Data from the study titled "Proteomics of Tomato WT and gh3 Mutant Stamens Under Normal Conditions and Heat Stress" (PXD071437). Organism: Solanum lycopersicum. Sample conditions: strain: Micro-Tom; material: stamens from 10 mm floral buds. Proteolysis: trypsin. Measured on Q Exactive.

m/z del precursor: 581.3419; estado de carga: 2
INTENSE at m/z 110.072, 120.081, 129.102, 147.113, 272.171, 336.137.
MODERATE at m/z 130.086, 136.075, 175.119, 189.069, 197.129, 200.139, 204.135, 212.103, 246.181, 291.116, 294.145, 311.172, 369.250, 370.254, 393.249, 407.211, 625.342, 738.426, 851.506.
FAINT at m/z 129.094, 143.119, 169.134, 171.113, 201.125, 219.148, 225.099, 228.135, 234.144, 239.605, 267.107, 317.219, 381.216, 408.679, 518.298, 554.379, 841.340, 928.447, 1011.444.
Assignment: NPVLINQHVK (confidence 99%)
Mods: none
Chemical formula: C52H88N16O14
Calculated mass: 1160.6666 Da
Precursor mass error: +2.3 ppm
Explained intensity: 40%
From protein: glycerophosphodiester phosphodiesterase (LOC101261241, A0A3Q7HTT9)
Protein positions: 180-189
Organism: Solanum lycopersicum
Precursor neutral mass: 1160.669 Da
Stretches of unproven order: N1-P2, N6-H8
Labelled peaks: y(1) (147.113), y(2) (246.181), y(5) (625.342), y(6) (738.426), y(7) (851.506), b(2) (212.103), b(3) (311.172), y(1)-H2O (129.102), y(1)-NH3 (130.086), b(3)-NH3 (294.145), Imm-H (110.072)